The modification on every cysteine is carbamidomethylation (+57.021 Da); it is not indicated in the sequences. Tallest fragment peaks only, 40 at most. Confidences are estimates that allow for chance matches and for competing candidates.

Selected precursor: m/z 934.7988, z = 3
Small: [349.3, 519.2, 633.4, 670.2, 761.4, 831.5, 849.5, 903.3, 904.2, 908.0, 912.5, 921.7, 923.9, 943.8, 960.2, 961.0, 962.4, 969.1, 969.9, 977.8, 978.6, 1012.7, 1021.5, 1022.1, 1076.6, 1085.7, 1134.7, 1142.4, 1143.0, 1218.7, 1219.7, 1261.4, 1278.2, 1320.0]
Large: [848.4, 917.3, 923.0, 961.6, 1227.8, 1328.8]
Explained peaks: b22(2+) 1227.8 | y8 848.4 | b24(2+) or y24-18(2+) 1328.8 | y9 961.6 | b16-18(2+) 912.5 | b17(2+) 977.8 | b19(2+) 1085.7 | b23(2+) 1278.2 | y6 633.4 | b17-18(2+) 969.1 | b16(2+) 921.7 | b22-18(2+) 1218.7 | b24-18(2+) or b24-17(2+) 1320.0 | y7 761.4 | b20(2+) 1142.4 | b18(2+) 1021.5 | y8 13C 849.5 | b19-18(2+) 1076.6 | y3 349.3 | b5 670.2 | y9 13C 962.4 | y5 519.2 | y8-17 831.5
Possible identities:
- QYNTYKSQYGSSFSTVLSQNGLTTK, probability 90%
Molecular formula: C123H188N32O43
Calculated mass: 2801.3508 Da
Precursor error: +8.5 ppm
Share of listed intensity explained: 59%
Cleavages seen: 8 of 24
Species: Lactiplantibacillus plantarum
Measured neutral mass: 2801.375 Da
Residues the ladder does not order: Q1-Y5, K6-V16, G21-L22, T24-K25

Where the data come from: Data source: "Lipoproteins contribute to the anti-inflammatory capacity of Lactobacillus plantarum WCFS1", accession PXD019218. This sample is of Lactiplantibacillus plantarum WCFS1 origin. Conditions of this sample: strain: WCFS1; material: culture supernatant proteins; medium: chemically defined medium; extract: TCA precipitation, SDS-PAGE gel slices; genotype: lgt deletion mutant; fraction: gel slice 5. The digesting enzyme was trypsin. Mass spectrometer LTQ Orbitrap, fragmentation CID. Expect fragment mass errors of up to 0.5 m/z.